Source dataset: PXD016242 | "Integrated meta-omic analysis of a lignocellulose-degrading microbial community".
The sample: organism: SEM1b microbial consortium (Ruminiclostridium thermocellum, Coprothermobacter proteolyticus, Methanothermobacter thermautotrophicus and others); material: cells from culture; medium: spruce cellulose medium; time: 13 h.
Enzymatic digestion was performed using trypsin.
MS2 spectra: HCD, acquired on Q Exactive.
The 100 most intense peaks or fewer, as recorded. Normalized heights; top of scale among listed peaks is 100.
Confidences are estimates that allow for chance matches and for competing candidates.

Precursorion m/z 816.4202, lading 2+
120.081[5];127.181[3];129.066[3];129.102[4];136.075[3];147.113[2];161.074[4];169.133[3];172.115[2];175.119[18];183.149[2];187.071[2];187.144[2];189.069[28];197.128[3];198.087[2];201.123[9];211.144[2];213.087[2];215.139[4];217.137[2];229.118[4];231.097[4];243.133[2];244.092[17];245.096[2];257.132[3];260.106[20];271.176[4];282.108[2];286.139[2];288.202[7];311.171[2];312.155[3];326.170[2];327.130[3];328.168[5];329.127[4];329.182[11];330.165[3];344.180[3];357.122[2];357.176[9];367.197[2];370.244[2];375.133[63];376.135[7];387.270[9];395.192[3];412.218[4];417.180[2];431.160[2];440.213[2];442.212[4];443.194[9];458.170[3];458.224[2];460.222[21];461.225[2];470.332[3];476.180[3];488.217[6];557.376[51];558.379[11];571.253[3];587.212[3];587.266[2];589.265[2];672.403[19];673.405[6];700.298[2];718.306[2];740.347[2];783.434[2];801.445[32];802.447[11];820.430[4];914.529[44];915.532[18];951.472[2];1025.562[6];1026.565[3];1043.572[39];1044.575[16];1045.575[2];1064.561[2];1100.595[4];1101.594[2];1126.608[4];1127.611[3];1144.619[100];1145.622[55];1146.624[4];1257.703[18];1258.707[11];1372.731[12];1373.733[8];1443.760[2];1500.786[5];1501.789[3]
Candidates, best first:
1. MGADITELEDGLVIR, probability 99%
PTMs: none; Chemical formula: C69H118N18O25S; Bond coverage: 13 of 14; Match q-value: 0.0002; Taxon: Acetivibrio thermocellus; Stretches of unproven order: G11-L12
Ions assigned: y1 +R (175.119) | y2 +I (288.202) | y3 +V (387.270) | y5 +GL (557.376) | y6 +D (672.403) | y7 +E (801.445) | y8 +L (914.529) | y9 +E (1043.572) | y10 +T (1144.619) | y11 +I (1257.703) | y12 +D (1372.731) | y13 +A (1443.760) | y14 +G (1500.786) | b2 +MG (189.069) | b3 +A (260.106) | b4 +D (375.133) | b5 +I (488.217) | b6 +T (589.265) | b7 +E (718.306) | y2-NH3 (271.176) | y3-NH3 (370.244) | y7-H2O (783.434) | y9-H2O (1025.562) | y10-H2O (1126.608) | b4-H2O (357.122) | b6-H2O (571.253) | b7-H2O (700.298) | a2 (161.074) | a5 (460.222) | int GA (129.066) | int AD (187.071) | int IT-CO (187.144) | int IT-H2O (197.128) | int DI-CO (201.123) | int TE-H2O (213.087) | int IT (215.139) | int DI (229.118) | int TE (231.097) | int EL (243.133) | int GAD (244.092) | int DGL (286.139) | int DIT-H2O (312.155) | int ITE-H2O (326.170) | int DIT (330.165) | int ITE (344.180) | int GADI (357.176) | int GAD isotope (245.096) | b4 isotope (376.135) | a5 isotope (461.225) | y5 isotope (558.379) | y6 isotope (673.405) | y7 isotope (802.447) | y8 isotope (915.532) | y9-H2O isotope (1026.565) | y9 isotope (1044.575) | y9 2nd isotope (1045.575) | y10-H2O isotope (1127.611) | y10 isotope (1145.622) | y10 2nd isotope (1146.624) | y11 isotope (1258.707) | y12 isotope (1373.733) | y14 isotope (1501.789)